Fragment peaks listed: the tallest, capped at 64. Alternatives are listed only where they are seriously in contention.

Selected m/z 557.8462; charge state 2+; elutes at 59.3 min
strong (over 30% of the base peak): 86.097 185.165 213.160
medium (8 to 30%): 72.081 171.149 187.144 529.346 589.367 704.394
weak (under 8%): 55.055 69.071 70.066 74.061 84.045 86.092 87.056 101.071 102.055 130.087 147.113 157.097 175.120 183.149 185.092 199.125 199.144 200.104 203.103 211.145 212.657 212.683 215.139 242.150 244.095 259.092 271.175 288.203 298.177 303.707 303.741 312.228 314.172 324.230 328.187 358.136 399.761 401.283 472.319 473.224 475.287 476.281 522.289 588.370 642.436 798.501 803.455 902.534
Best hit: IVVVDLSTIR
Estimated confidence: near certain, 99%
Other possibilities: -
Modifications: none
Molecular formula: C50H91N13O15
Error: +1.9 ppm
Intensity explained: 74%
Bonds covered: 7 of 9
Observed mass: 1113.678 Da
Order not fixed by the main ion series: I1-V2, S7-T8
Identified fragments: 86.097 imm(L/I); 185.165 a2; 213.160 b2; 72.081 imm(V); 187.144 int(TI-CO); 171.149 int(VV-CO); 589.367 y5; 704.394 y6; 175.120 y1; 312.228 b3; 199.144 int(VV); 803.455 y7; 902.534 y8; 476.281 y4; 215.139 int(TI); 271.175 y2-NH3; 74.061 imm(T); 288.203 y2; 314.172 int(VVD); 328.187 int(VDL)

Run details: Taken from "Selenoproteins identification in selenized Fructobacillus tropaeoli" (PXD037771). Species sampled: Fructobacillus tropaeoli. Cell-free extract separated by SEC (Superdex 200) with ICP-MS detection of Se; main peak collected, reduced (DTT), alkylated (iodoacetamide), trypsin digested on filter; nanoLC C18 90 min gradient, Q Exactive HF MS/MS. Experimental condition: strain: CRL 2034; material: cell-free extract; medium: MRSf; time: 24 h growth; extract: size-exclusion chromatography selenium peak fraction, trypsin digest. The peptides result from digestion with trypsin. Precursors were fragmented using HCD; instrument: Q Exactive HF.